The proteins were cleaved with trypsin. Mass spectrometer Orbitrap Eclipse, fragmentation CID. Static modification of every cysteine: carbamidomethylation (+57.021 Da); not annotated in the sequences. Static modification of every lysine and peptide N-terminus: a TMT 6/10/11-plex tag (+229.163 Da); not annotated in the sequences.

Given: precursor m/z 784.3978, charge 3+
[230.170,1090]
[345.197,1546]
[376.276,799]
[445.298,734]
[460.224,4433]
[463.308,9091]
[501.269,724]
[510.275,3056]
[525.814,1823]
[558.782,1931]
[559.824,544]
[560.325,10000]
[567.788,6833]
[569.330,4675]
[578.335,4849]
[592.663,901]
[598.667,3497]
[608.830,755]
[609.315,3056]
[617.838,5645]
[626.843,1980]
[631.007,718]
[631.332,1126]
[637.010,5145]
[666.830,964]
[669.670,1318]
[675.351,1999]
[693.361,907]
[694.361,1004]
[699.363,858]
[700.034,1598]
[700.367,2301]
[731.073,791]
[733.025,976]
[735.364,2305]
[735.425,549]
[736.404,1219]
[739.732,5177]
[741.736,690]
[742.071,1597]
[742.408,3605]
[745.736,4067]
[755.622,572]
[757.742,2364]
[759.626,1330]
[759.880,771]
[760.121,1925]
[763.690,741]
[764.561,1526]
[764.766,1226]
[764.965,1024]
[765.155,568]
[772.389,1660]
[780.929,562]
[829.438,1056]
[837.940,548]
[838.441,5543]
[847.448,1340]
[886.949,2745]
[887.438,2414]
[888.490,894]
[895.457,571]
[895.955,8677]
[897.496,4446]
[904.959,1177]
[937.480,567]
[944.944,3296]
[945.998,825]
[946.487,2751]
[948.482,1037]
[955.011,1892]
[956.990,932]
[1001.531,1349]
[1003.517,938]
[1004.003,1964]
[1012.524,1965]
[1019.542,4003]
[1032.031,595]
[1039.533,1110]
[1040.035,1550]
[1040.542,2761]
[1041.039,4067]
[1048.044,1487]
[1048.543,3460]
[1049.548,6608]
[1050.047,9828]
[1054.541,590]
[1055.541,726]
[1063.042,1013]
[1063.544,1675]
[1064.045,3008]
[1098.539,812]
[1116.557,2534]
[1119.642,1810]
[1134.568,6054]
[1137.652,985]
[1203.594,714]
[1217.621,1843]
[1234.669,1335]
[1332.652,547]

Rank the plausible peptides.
{"DDSKDDS[+79.9663]KDDSK": "high, 99%"}

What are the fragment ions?
230.170 is tag ion; 345.197 is b1; 376.276 is y1; 445.298 is y2-18; 460.224 is b2; 463.308 is y2; 501.269 is b5-18^2; 510.275 is b5^2; 525.814 is y5^2; 558.782 is b6-18^2; 560.325 is y3-18; 567.788 is b6^2; 578.335 is y3; 609.315 is y6^2; 617.838 is y7-98^2; 666.830 is y7^2; 669.670 is y11^3; 675.351 is y4-18; 693.361 is y4; 780.929 is b8-98^2; 838.441 is b9-98^2; 887.438 is b9^2; 895.955 is b10-98^2; 897.496 is y10-98^2; 937.480 is y10-18^2; 944.944 is b10^2; 946.487 is y10^2; 955.011 is y11-98^2; 1001.531 is b5-18; 1004.003 is y11^2; 1019.542 is b5; 1116.557 is b6-18; 1119.642 is y6-98; 1134.568 is b6; 1203.594 is b7-98; 1217.621 is y6; 1234.669 is y7-98; 1332.652 is y7